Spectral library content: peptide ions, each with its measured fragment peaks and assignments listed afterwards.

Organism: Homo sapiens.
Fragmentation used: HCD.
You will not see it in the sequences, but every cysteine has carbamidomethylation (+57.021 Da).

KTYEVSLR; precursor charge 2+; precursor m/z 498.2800
110.072	3	?
111.045	2	?
120.081	1	?
129.055	1	?
129.102	91	?
130.087	4	?
136.076	7	Imm-Y
145.097	1	?
147.113	7	?
151.087	5	?
155.082	1	?
157.108	1	y1-H2O
158.093	2	y1-NH3
159.091	1	?
169.097	2	?
169.134	14	?
171.114	1	?
171.149	1	?
173.093	1	?
173.129	3	internal SL-CO
175.119	13	y1
183.113	2	internal SL-H2O
185.129	5	?
185.166	1	?
195.114	1	?
197.129	4	?
200.139	2	?
201.124	5	internal SL
212.139	2	b2-H2O
213.123	3	b2-NH3
222.656	1	?
228.170	2	?
230.150	5	b2
237.123	7	internal TY-CO
244.955	1	?
253.166	2	?
258.146	1	?
265.117	2	internal TY
275.208	1	?
284.012	1	?
284.125	6	?
288.202	3	y2
289.162	6	?
293.113	1	internal YE
331.175	1	?
349.184	1	?
375.237	9	y3
388.292	2	?
391.190	2	?
394.161	3	internal TYE
397.209	4	?
400.254	1	?
404.189	2	?
420.756	1	?
447.220	1	?
452.979	1	?
455.973	1	?
474.304	20	y4
489.274	12	precursor-H2O(2+)
489.769	16	precursor-NH3(2+)
525.303	4	?
585.339	2	y5-H2O
603.347	24	y5
614.322	3	?
615.328	3	?
645.819	1	?
653.396	2	?
671.409	19	?
676.355	1	?
766.409	75	y6
781.371	2	?
799.500	10	?
823.438	2	?
849.444	15	y7-H2O
867.456	100	y7
877.436	11	?
879.426	1	?
898.571	2	?
Confidence: 99%

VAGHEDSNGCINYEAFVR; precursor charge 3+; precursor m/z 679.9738
120.080	18	Imm-F
129.102	16	?
130.086	8	?
133.043	22	Imm-C(cam)
136.075	25	Imm-Y
143.118	16	a2
147.113	16	?
158.092	8	y1-NH3
169.097	8	?
171.112	10	b2
172.072	9	?
175.119	100	y1
183.113	8	?
197.128	14	?
200.140	10	a3
214.155	12	?
215.139	9	?
225.124	9	?
228.134	13	b3
243.134	9	?
246.128	8	?
250.119	13	?
255.146	9	?
257.161	10	y2-NH3
271.177	9	?
274.187	30	y2
293.114	8	?
297.156	8	?
326.135	8	?
337.199	11	a4
365.195	14	b4
384.652	8	?
391.198	8	internal INY
421.218	8	?
421.259	16	y3
434.188	27	b9(2+)
434.243	12	?
439.162	10	internal GHED
439.270	12	?
442.700	12	?
456.297	13	?
460.186	8	?
491.695	10	?
492.299	54	y4
494.242	17	b5
499.303	9	?
566.354	12	?
574.862	10	?
609.273	12	b6
620.341	11	?
621.296	9	?
621.348	63	y5
657.878	14	?
658.375	19	?
659.873	7	?
666.336	12	?
666.391	35	?
670.386	11	?
671.882	21	?
678.299	8	b7-H2O
696.313	13	b7
697.270	8	?
731.425	11	?
743.461	8	?
768.314	12	?
784.351	13	?
784.423	44	?
802.469	19	?
810.362	7	?
822.290	7	?
859.497	10	?
867.308	9	?
867.391	27	?
881.448	19	?
898.386	39	?
898.477	77	?
904.402	7	?
904.486	17	?
909.355	8	?
909.444	9	?
931.519	9	?
936.320	9	?
936.420	10	?
989.540	12	?
1000.440	9	?
1011.468	9	?
1011.571	16	?
1027.329	12	?
1027.436	18	?
1044.612	10	?
1072.479	10	?
1072.594	15	?
1116.656	9	?
1117.660	9	?
1157.566	14	?
1157.699	16	?
1185.559	13	?
1185.689	16	?
1532.444	8	?
1861.660	8	?
Confidence: 99%

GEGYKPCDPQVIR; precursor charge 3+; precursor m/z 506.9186
101.071	2	Imm-Q
102.056	16	Imm-E
110.072	20	?
113.108	34	?
114.111	44	?
115.087	6	?
116.071	2	?
117.115	41	?
120.081	10	?
121.122	42	?
124.040	11	?
129.103	100	?
130.087	4	?
136.076	21	Imm-Y
139.087	5	?
141.066	36	?
141.102	4	?
143.100	4	?
143.109	4	?
143.118	7	?
145.101	4	?
145.110	2	?
147.107	4	?
147.113	6	?
149.117	4	?
157.098	4	?
159.077	48	a2
161.111	4	?
167.056	2	?
175.119	27	y1
181.097	4	?
183.114	8	?
185.071	11	?
187.072	23	b2
193.098	8	?
201.123	2	?
201.184	25	?
205.191	9	?
209.093	4	?
219.194	17	?
222.006	12	?
223.201	7	?
226.119	7	?
234.145	2	?
244.094	4	b3
251.162	2	?
253.094	2	?
258.091	5	?
272.172	10	?
276.171	4	?
288.204	8	y2
292.167	6	?
298.183	7	y5-NH3(2+)
299.151	5	?
299.693	2	?
305.211	4	?
306.696	11	y5(2+)
323.223	2	?
369.260	7	y3-H2O
373.119	10	internal PCD
387.272	16	y3
402.246	2	?
419.996	2	?
442.271	6	?
451.317	9	?
452.945	8	?
478.241	6	?
483.325	4	?
484.966	7	?
492.751	10	y8(2+)
498.303	4	y4-NH3
500.337	5	?
501.213	6	internal KPCD
515.331	13	y4
531.290	5	?
556.798	11	y9(2+)
577.345	2	?
595.358	2	y5-NH3
605.909	5	?
606.414	14	?
608.349	7	?
608.898	17	?
612.384	67	y5
618.261	4	?
646.320	7	?
649.425	4	?
651.908	4	?
666.840	8	y11(2+)
681.947	2	?
687.467	2	?
688.465	4	?
721.299	7	?
727.411	2	y6
771.416	2	?
788.443	5	?
887.441	6	y7
907.362	2	b8
912.579	2	?
984.494	50	y8
1051.451	2	?
Confidence: 99%

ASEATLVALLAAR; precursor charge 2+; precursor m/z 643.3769
101.072	9	?
102.056	19	Imm-E
110.072	23	?
120.081	56	?
129.103	26	?
130.065	8	?
130.087	8	?
131.082	8	a2
136.076	19	?
141.066	12	b2-H2O
143.118	7	?
145.098	5	internal AT-CO
147.113	17	?
155.082	5	internal AT-H2O
157.134	6	internal AL-CO
158.093	5	y1-NH3
159.077	16	b2
159.092	16	?
173.092	16	internal AT
173.129	12	?
175.119	25	y1
181.108	9	?
183.077	6	internal EA-H2O
183.150	7	?
185.129	5	internal AL
187.144	12	internal TL-CO
197.129	7	internal TL-H2O
199.072	8	internal SE-H2O
199.181	7	?
200.103	7	?
200.140	8	?
201.087	7	internal EA
201.124	10	?
209.104	20	?
211.144	7	?
215.139	8	internal TL
217.082	10	internal SE
226.119	5	?
229.118	5	?
233.165	5	?
242.150	6	?
243.134	6	?
246.157	10	y2
249.124	13	?
260.198	4	?
266.114	5	?
268.166	7	internal ATL-H2O
270.109	30	b3-H2O
277.119	7	?
284.125	5	?
286.179	7	internal ATL
288.119	23	b3
304.178	8	?
317.194	17	y3
322.188	6	?
341.146	6	b4-H2O
351.202	5	?
353.146	5	?
359.156	9	b4
371.157	11	?
388.098	6	?
397.209	6	?
424.183	8	?
430.278	19	y4
435.272	7	?
442.194	12	b5-H2O
460.205	6	b5
466.231	8	?
484.243	7	?
490.819	4	y10-H2O(2+)
537.266	6	?
543.362	25	y5
549.305	6	?
555.276	12	b6-H2O
589.894	5	?
614.399	85	y6
625.352	5	?
628.366	7	?
654.345	5	b7-H2O
670.862	9	?
713.467	100	y7
740.344	4	?
813.449	5	?
826.551	53	y8
853.430	9	?
868.403	5	?
927.599	61	y9
941.473	5	?
949.484	5	?
966.514	7	?
970.511	5	?
980.624	5	y10-H2O
998.636	33	y10
1008.466	5	?
1015.474	5	?
1017.499	5	?
1057.588	5	?
1079.604	10	?
1127.680	5	y11
1150.632	7	?
Confidence: 99%

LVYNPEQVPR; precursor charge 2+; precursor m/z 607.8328
101.072	8	Imm-Q
102.056	5	Imm-E
110.072	2	?
115.087	4	?
120.082	5	?
129.067	4	?
129.103	9	?
130.087	8	?
136.076	56	Imm-Y
147.114	12	?
158.093	3	y1-NH3
171.150	11	?
173.129	2	?
175.120	7	y1
183.114	3	?
185.166	64	a2
186.088	5	?
197.129	3	internal VP
199.109	2	internal PE-CO
199.145	8	?
201.088	2	?
201.124	5	?
212.104	2	internal NP
213.161	37	b2
214.156	2	?
215.140	3	?
221.093	2	?
226.120	2	?
227.104	4	internal PE
228.135	2	internal QV
229.119	2	?
233.093	10	?
235.145	4	internal VY-CO
240.136	2	?
243.135	2	?
250.120	8	internal YN-CO
255.147	3	y2-NH3
257.126	4	?
258.146	8	?
261.088	7	?
263.140	3	internal VY
265.120	3	?
265.156	2	?
272.173	17	y2
276.157	5	?
278.115	19	internal YN
282.183	2	?
292.131	3	?
293.115	2	?
294.146	2	?
297.158	2	?
312.157	2	?
328.164	2	?
331.203	3	?
355.163	5	internal PEQ
357.215	4	?
363.202	33	y6(2+)
371.242	5	y3
375.225	2	?
376.225	7	b3
377.184	2	internal VYN
403.198	4	?
420.225	3	y7(2+)
426.246	3	?
445.247	3	?
454.229	3	internal PEQV
490.268	2	b4
499.301	12	y4
536.311	2	?
572.272	3	?
572.353	3	?
599.320	10	precursor-NH3(2+)
610.335	2	y5-H2O
628.345	6	y5
679.270	5	?
687.384	2	?
689.384	3	?
708.369	2	y6-NH3
725.398	100	y6
754.435	2	?
758.415	4	?
788.350	2	?
818.429	2	?
822.415	3	y7-NH3
826.337	5	?
839.442	32	y7
850.409	3	?
851.486	3	?
887.480	2	?
905.463	7	?
911.428	3	?
939.424	4	?
958.453	5	?
1002.506	63	y8
1013.474	5	?
1018.547	10	?
1040.472	2	?
1068.467	4	?
1073.567	3	?
1101.574	4	y9
Confidence: 99%